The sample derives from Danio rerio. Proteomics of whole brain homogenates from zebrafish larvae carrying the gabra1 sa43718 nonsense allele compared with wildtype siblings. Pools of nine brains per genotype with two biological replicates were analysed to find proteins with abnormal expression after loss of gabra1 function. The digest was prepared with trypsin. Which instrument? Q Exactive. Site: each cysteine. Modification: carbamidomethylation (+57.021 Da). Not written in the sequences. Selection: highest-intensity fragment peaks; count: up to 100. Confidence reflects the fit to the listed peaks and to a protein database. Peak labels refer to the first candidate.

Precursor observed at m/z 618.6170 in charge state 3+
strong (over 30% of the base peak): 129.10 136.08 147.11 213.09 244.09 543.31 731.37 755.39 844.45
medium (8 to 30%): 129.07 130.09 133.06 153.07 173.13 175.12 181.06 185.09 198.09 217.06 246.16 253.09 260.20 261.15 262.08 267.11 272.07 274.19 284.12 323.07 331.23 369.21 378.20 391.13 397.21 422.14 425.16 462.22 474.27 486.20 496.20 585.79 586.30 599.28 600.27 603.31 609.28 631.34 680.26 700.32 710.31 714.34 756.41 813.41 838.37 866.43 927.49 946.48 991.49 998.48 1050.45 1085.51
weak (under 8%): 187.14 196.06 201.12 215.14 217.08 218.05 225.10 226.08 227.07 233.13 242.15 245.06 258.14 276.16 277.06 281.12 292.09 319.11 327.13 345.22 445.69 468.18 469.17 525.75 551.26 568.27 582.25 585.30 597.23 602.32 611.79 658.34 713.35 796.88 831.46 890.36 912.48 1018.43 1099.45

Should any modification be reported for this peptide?
Yes. Mods: oxidation on M1.

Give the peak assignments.
129.10 -> y1-H2O; 130.09 -> y1-NH3; 147.11 -> y1; 198.09 -> b2-CH4SO; 242.15 -> int. GAL; 245.06 -> b2-NH3; 260.20 -> y2; 262.08 -> b2; 284.12 -> int. PDA; 319.11 -> b3; 331.23 -> y3; 378.20 -> y7++; 397.21 -> int. PDAI; 425.16 -> int. PDPD; 468.18 -> int. HSDQ; 469.17 -> int. EHSD; 486.20 -> b9++; 543.31 -> y5; 568.27 -> b6-CH4SO; 611.79 -> y11++; 658.34 -> y6; 755.39 -> y7; 796.88 -> y15++; 866.43 -> y8-NH3; 998.48 -> y9; 1085.51 -> y10; 1099.45 -> b10

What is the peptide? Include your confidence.
M(+15.99)NGALEHSDQPDPDAIK [99%]
Further peaks fit a co-eluting peptide: DQM(+15.99)LQEEVAR, 2+, precursor 617.79. Ions: 175.12 -> y1; 244.09 -> b2; 246.16 -> y2; 345.22 -> y3; 391.13 -> b3; 474.27 -> y4; 603.31 -> y5; 731.37 -> y6; 844.45 -> y7; 890.36 -> b7; 991.49 -> y8